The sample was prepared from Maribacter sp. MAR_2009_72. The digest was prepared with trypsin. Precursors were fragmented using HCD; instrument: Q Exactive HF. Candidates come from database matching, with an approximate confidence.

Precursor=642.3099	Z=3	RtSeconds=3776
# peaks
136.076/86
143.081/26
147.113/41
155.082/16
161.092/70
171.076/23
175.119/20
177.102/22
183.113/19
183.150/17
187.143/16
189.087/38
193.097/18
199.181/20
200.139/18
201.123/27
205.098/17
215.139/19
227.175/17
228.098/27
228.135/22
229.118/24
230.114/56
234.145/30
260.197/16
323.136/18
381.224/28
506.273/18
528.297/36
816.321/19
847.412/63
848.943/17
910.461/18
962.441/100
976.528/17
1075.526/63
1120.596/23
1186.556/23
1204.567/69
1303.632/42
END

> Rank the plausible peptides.
TSGFTQVEIDGFDHMLK
ID confidence: 0.99
Also possible: none

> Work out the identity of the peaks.
147.113 is y1; 161.092 is a2; 171.076 is b2-H2O; 177.102 is internal-GF-CO; 189.087 is b2; 200.139 is internal-QV-CO; 201.123 is internal-VE-CO; 205.098 is internal-GF; 228.098 is b3-H2O; 228.135 is internal-QV; 229.118 is internal-VE; 230.114 is internal-TQ; 260.197 is y2; 528.297 is y4; 847.412 is y7; 962.441 is y8; 1075.526 is y9; 1186.556 is y10-H2O; 1204.567 is y10; 1303.632 is y11

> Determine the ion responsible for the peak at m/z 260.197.
The signal at m/z 260.197 corresponds to y2, namely the last 2 residues (LK), charge 1+.

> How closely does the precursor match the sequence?
We calculate m/z 642.3085, so the error is +2.2 ppm.

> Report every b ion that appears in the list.
b2.

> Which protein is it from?
Exodeoxyribonuclease-3 (SAMN05192540_1262, A0A1H4LCA1, Maribacter dokdonensis), residues 167 to 183 (not unique: other genes encoding it, 1).